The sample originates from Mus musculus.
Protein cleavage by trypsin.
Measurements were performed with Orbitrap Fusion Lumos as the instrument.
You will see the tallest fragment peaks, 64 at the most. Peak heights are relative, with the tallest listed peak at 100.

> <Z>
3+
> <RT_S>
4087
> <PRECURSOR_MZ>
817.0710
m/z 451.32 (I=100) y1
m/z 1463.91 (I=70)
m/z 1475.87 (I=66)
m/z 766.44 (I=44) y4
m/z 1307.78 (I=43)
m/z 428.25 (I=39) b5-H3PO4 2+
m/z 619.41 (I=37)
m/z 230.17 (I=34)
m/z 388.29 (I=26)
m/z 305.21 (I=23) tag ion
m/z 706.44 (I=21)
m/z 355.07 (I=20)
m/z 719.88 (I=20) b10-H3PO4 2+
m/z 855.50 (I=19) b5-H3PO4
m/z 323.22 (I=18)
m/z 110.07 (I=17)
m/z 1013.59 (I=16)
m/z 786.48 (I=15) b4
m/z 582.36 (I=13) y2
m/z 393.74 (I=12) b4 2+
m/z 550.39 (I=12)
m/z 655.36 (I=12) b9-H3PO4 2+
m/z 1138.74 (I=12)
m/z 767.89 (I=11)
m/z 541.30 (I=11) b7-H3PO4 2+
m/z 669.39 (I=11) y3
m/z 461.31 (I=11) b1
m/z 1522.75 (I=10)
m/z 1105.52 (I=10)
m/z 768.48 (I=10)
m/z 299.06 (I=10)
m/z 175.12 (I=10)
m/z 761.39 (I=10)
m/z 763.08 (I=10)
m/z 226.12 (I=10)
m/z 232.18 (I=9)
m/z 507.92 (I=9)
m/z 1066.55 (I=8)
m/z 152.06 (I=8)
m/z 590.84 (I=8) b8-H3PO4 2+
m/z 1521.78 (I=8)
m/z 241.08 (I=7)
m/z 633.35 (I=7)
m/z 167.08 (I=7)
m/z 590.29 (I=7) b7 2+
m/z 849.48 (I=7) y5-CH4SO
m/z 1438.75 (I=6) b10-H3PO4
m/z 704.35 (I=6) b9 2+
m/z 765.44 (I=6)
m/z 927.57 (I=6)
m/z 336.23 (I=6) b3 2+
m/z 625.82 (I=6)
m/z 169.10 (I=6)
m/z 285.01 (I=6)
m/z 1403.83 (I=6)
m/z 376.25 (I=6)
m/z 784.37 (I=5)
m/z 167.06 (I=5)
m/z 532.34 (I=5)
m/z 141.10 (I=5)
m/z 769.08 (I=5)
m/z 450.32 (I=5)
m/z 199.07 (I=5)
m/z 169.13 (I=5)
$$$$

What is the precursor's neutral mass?
2448.191 Da, where the mass equals 3 times (m/z − 1.00728).

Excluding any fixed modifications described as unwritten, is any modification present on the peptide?
Yes, it bears a TMTpro tag on the N-terminus, phosphorylation on S5, oxidation on M11 and a TMTpro tag on K15.

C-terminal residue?
Lysine [K].

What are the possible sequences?
(tmtpro)-RPLDS(ph)PEVEEM(ox)PSMK(tmtpro) [99%]

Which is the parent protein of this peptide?
Transcription initiation factor TFIID subunit 3 (Taf3, Q5HZG4), residues 179 to 193.

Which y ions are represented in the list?
y1, y2, y3 and y4.

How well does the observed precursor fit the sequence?
The m/z should be 817.0715 in theory, so the error is -0.6 ppm.